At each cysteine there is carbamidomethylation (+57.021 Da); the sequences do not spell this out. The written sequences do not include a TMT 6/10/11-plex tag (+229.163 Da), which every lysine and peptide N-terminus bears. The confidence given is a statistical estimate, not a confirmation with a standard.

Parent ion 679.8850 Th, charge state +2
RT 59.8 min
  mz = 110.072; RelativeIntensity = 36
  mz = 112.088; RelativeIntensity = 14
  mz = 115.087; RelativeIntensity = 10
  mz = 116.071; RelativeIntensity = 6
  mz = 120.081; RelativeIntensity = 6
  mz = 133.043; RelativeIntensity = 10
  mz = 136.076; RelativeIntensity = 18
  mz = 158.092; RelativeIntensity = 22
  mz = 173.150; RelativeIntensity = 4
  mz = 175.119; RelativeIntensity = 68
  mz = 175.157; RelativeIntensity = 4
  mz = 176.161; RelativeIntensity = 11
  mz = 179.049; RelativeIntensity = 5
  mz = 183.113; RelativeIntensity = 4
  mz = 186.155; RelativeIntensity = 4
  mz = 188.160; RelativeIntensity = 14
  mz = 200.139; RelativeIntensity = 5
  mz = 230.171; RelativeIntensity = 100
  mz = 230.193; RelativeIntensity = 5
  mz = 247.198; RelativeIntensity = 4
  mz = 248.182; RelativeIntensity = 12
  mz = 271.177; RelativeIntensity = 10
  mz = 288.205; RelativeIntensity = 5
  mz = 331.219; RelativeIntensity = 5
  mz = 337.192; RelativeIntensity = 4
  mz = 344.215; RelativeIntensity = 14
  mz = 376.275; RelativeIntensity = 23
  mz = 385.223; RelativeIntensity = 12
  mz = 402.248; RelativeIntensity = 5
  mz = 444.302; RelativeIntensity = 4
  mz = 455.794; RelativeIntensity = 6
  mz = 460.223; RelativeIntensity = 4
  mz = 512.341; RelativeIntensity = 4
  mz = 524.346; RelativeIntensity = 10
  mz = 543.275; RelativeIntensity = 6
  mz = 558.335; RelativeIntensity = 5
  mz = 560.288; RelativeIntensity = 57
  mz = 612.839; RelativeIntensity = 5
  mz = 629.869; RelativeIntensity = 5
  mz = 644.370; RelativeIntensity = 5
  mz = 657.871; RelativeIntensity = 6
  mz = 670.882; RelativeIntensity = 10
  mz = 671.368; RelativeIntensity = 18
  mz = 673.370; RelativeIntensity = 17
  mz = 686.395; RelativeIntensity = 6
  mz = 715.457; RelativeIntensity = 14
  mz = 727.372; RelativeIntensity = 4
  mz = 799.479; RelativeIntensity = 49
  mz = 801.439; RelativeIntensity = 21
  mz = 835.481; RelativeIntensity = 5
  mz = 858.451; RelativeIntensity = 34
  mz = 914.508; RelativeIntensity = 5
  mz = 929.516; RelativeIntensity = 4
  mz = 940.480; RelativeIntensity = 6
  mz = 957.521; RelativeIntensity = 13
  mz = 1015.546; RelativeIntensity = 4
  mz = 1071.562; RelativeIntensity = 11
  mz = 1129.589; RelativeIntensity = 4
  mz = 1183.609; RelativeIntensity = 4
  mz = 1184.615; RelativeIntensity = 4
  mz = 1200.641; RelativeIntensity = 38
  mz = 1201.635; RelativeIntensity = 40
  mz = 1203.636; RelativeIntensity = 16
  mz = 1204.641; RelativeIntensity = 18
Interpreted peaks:
* 175.119 = y1
* 288.205 = y2
* 402.248 = y3
* 558.335 = y5
* 686.395 = y6
* 799.479 = y7
* 914.508 = y8
* 1015.546 = y9
* 344.215 = b1
* 560.288 = b3
* 673.370 = b4
* 801.439 = b5
* 858.451 = b6
* 957.521 = b7
* 1071.562 = b8
* 158.092 = y1-NH3
* 271.177 = y2-NH3
* 385.223 = y3-NH3
* 670.882 = parent-H2O++
* 671.368 = parent-NH3++
* 112.088 = imm. R-NH3
* 230.171 = cleaved tag
Leading candidate: NTDIQGVNLR (secure, 99%)
Calculated monoisotopic mass: 1357.7517 Da
Precursor error: +2.8 ppm
Share of listed intensity explained: 56%
Bond coverage: 9 of 9
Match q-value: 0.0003
Residues the ladder does not order: none

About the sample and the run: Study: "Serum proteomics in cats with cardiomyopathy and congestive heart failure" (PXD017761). Taxon: Felis catus. Conditions of this sample: material: serum. The proteins underwent trypsin digestion. What were the spectra measured on? Q Exactive.